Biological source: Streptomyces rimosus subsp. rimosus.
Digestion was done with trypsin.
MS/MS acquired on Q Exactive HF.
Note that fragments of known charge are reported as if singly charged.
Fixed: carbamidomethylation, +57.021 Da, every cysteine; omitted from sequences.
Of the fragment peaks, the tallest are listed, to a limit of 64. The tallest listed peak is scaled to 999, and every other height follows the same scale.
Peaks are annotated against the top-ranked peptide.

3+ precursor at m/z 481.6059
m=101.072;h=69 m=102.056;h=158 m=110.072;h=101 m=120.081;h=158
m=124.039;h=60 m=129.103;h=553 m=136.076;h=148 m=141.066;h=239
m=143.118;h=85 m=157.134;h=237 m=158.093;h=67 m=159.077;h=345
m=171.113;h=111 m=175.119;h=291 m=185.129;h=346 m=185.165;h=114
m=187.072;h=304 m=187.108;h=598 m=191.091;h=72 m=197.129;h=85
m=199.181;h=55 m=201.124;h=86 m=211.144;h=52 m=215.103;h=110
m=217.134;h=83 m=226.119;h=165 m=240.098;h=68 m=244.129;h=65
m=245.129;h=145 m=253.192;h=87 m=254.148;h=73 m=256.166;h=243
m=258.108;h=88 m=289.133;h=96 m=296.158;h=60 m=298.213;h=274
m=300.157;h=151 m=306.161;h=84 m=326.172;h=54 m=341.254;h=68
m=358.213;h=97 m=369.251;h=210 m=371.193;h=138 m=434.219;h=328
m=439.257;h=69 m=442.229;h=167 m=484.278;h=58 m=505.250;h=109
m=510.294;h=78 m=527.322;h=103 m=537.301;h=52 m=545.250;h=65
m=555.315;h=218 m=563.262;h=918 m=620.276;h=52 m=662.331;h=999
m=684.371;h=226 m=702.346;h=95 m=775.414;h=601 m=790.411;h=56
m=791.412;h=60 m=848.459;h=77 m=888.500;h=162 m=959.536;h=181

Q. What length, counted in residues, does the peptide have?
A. It has 13 residues.

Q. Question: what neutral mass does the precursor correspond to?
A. 1441.796 Da, obtained as 3 × (m/z − 1.00728).

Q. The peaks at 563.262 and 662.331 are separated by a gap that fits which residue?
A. A residue mass of 99.068, that of valine (V), matches the observed gap of 99.069.

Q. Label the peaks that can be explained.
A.
y1: 175.119
y2: 306.161
y3: 434.219
y4: 563.262
y5: 662.331
y6: 775.414
y7: 888.500
y8: 959.536
b2: 187.072
b3: 300.157
b4: 371.193
b5: 484.278
b6: 555.315
y1-NH3: 158.093
y2-NH3: 289.133
y4-H2O: 545.250
b6-H2O: 537.301
a2: 159.077
a6: 527.322
internal LA-CO: 157.134
internal LA: 185.129
internal EQ-H2O: 240.098
internal ALA: 256.166
internal EQ: 258.108
internal LAL: 298.213
internal LALA: 369.251
immonium Q: 101.072
immonium E: 102.056

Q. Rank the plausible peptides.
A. GELALAILVEQMR
Certainty: secure